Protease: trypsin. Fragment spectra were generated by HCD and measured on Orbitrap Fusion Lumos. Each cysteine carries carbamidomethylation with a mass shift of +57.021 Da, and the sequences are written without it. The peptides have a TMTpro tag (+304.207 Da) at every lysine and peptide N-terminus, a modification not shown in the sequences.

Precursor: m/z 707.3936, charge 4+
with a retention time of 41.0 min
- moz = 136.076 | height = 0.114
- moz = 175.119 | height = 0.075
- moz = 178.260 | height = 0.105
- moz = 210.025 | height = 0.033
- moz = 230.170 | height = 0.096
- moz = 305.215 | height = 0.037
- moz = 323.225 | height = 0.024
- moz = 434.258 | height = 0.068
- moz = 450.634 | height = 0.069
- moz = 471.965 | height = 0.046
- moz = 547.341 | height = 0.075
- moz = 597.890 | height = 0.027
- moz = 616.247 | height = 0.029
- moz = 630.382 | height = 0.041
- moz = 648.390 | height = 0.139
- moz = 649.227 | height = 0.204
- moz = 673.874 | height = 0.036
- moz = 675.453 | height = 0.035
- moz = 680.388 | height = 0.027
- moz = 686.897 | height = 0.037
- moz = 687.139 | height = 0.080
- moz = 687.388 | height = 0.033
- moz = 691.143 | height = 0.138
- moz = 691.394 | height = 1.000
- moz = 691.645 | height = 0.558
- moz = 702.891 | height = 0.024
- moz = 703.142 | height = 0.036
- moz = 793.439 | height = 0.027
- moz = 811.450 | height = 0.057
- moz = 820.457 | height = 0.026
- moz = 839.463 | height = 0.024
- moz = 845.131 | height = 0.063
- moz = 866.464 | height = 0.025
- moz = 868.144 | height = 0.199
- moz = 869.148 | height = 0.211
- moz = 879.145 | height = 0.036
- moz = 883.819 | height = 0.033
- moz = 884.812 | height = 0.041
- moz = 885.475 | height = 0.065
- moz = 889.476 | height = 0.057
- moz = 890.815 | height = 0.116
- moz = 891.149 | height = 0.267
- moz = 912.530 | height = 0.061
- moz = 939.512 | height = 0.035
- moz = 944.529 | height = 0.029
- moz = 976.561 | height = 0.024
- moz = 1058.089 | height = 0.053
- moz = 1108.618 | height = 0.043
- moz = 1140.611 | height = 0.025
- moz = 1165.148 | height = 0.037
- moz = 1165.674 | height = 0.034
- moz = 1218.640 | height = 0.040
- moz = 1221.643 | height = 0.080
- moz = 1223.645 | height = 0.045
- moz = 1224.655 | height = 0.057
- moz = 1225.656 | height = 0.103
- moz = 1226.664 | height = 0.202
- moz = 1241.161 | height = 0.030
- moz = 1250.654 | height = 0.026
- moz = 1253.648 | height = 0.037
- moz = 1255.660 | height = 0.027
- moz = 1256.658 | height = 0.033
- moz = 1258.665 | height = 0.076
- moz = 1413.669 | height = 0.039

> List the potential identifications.
ELTYQTEEDKKNLM[+15.9949]R
Assignment confidence: 99%

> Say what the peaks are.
[(175.119, "y1+"), (471.965, "y6+++"), (944.529, "y10++"), (1140.611, "y13++"), (434.258, "b1+"), (547.341, "b2+"), (648.390, "b3+"), (811.450, "b4+"), (939.512, "b5+"), (1413.669, "b9+"), (884.812, "b14+++"), (912.530, "y10-CH4SO++"), (1108.618, "y13-CH4SO++"), (630.382, "b3-H2O+"), (793.439, "b4-H2O+"), (691.394, "p-CH4SO++++"), (702.891, "p-H2O++++"), (703.142, "p-NH3++++"), (136.076, "imm(Y)"), (305.215, "tag ion"), (691.645, "p-CH4SO++++ M+1")]

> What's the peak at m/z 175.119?
m/z 175.119 represents y1+, namely the last residue (R), charge 1+.

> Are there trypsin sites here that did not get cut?
Cleavage was missed after K10 and K11, for a total of 2.

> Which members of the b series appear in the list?
b1, b2, b3, b4, b5, b9 and b14.